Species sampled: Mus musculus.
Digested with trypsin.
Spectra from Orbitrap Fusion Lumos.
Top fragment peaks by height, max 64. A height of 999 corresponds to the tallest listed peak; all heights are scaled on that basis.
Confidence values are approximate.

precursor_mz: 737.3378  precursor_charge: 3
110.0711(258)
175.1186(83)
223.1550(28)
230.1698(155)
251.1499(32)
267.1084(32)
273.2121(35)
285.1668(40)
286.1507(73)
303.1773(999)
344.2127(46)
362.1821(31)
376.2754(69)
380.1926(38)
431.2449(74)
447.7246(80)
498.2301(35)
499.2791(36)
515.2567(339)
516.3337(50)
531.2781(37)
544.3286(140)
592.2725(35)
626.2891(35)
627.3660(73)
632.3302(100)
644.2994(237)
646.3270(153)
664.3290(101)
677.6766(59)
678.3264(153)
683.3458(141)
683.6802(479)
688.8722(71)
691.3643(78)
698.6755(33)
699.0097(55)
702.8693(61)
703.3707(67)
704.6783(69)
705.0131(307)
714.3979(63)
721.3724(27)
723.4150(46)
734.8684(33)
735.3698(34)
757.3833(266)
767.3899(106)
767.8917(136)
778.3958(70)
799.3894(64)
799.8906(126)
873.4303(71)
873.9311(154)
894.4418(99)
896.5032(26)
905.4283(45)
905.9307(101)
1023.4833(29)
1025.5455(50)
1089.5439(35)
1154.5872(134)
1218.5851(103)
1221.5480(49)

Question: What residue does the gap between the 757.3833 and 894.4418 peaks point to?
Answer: A difference of 137.0585 is observed; it matches histidine (H), residue mass 137.0589.

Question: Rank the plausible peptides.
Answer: [TMT6plex]-NSLM[Oxidation]SLS[Phospho]EEHLEPDQR
Probability correct: 98%

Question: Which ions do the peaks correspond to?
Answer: y2 303.18, y4 515.26, y6 757.38, immonium H 110.07, y5 644.30, intact tag 230.17, b10-H3PO4²⁺ 678.33, b3 544.33, b9-H3PO4 1218.59, y7 894.44, y1 175.12, y7²⁺ 447.72, b4 691.36, b2 431.24, y2-NH3 286.15, b4-CH4SO 627.37, b5 778.40, precursor-H3PO4³⁺ 704.68, b12-H3PO4²⁺ 799.39, b5-CH4SO 714.40, a3 516.33, y10-H3PO4 1221.55, b1 344.21, b14-H3PO4²⁺ 905.43, y2-H2O 285.17, int. EHL 380.19, b8-H3PO4 1089.54, y5-H2O 626.29, y4-NH3 498.23, b11-H3PO4²⁺ isotope 735.37, b11-H3PO4²⁺ 734.87, int. HL 251.15, int. EH 267.11, int. EHL-H2O 362.18, y8 1023.48, int. HL-CO 223.16

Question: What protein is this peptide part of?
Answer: A-kinase anchor protein 13 (Akap13, E9Q394), residues 1607 to 1622.

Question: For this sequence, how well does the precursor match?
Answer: Calc. m/z 737.3381, error -0.4 ppm.

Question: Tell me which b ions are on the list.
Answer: b1, b2, b3, b4 and b5.